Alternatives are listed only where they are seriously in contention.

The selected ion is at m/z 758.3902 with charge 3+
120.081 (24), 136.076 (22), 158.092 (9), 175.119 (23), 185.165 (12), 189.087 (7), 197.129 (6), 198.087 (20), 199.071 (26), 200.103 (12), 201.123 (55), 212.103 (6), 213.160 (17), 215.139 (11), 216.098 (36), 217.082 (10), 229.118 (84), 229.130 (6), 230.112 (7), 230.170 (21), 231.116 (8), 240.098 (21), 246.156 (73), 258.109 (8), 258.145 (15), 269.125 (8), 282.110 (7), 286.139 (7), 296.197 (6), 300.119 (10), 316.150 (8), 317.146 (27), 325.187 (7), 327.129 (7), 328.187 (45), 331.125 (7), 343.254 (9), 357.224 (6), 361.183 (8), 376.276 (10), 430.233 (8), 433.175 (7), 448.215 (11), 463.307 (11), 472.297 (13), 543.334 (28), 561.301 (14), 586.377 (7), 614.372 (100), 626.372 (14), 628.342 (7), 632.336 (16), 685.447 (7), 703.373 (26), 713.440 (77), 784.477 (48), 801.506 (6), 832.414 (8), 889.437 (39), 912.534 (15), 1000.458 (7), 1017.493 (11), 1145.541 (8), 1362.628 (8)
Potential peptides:
1. (tmt)-LEAAVAQSEQQGEAALSDAR: 99%
Formula: C91[13C]4H158N27[15N]O36 | Monoisotopic mass: 2272.1498 Da | Explained intensity: 63% | Backbone bonds with an ion: 17 of 19 | Residues the ladder does not order: S8-Q10
Fragment assignments:
175.12,y1 +R
246.16,y2 +A
361.18,y3 +D
448.22,y4 +S
561.30,y5 +L
632.34,y6 +A
703.37,y7 +A
832.41,y8 +E
889.44,y9 +G
1017.49,y10 +Q
343.25,b1 +(tmt)-L
472.30,b2 +E
543.33,b3 +A
614.37,b4 +A
713.44,b5 +V
784.48,b6 +A
912.53,b7 +Q
158.09,y1-NH3
229.13,y2-NH3
216.10,y4-NH3(2+)
586.38,a4
685.45,a5
189.09,internal-SE-CO
199.07,internal-SE-H2O
200.10,internal-AQ
201.12,internal-LS
217.08,internal-SE
230.11,internal-EQ-CO
240.10,internal-EQ-H2O
258.11,internal-EQ
316.15,internal-LSD
230.17,intact tag

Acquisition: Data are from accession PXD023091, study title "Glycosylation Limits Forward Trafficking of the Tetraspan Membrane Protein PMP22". The specimen is from Homo sapiens. Experimental condition: strain: HEK293; material: cell lysate; treatment: anti-myc co-immunoprecipitation (PMP22 bait); extract: anti-myc immunoprecipitate; method: TMT 6-plex, MudPIT LC-MS/MS. Enzyme: trypsin. Fragmentation technique: HCD.